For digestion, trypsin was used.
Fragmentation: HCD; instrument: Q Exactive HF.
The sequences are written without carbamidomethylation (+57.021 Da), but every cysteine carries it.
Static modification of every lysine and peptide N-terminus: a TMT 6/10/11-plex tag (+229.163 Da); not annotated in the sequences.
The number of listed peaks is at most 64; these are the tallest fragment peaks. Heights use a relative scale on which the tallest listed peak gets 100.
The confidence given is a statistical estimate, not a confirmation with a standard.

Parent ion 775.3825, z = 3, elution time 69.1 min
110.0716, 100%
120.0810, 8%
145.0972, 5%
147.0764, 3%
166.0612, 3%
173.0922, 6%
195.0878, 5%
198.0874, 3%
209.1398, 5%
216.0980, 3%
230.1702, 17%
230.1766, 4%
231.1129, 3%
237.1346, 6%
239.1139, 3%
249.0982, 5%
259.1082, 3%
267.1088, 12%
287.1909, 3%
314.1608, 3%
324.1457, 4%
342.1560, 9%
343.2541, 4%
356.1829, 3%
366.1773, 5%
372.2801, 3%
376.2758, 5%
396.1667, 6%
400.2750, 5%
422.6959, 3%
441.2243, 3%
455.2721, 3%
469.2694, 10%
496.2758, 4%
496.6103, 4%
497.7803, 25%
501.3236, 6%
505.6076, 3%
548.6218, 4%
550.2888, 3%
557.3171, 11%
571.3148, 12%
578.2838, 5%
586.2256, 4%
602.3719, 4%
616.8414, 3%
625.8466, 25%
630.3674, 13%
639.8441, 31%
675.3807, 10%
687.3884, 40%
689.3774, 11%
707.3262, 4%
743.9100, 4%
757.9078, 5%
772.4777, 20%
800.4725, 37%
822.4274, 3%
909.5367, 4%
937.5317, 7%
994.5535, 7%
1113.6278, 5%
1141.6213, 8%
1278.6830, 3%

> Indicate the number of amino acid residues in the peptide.
The peptide is 20 residues long.

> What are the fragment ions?
147.0764 → y(2)
287.1909 → b(1)
400.2750 → b(2)
501.3236 → b(3)
630.3674 → b(4)
687.3884 → b(5)
800.4725 → b(6)
937.5317 → b(7)
469.2694 → b(7)^2+
994.5535 → b(8)
497.7803 → b(8)^2+
1141.6213 → b(9)
571.3148 → b(9)^2+
1278.6830 → b(10)
639.8441 → b(10)^2+
689.3774 → b(11)^2+
757.9078 → b(12)^2+
822.4274 → b(13)^2+
372.2801 → a(2)
602.3719 → a(4)
772.4777 → a(6)
909.5367 → a(7)
1113.6278 → a(9)
145.0972 → TA-28 internal
173.0922 → TA internal
195.0878 → HG internal
198.0874 → NT-18 internal
209.1398 → HV-28 internal
216.0980 → NT internal
237.1346 → HV internal
239.1139 → HE-28 internal
249.0982 → HE-18 internal
267.1088 → HE internal
342.1560 → HGF internal
366.1773 → VHE internal
441.2243 → GFHV internal
110.0716 → imm H
120.0810 → imm F
230.1702 → cleaved tag

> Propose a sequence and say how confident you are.
GLTEGLHGFHVHEFGDNTAG, 99%

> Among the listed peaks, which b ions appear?
b1, b2, b3, b4, b5, b6, b7, b8, b9, b10, b11, b12 and b13.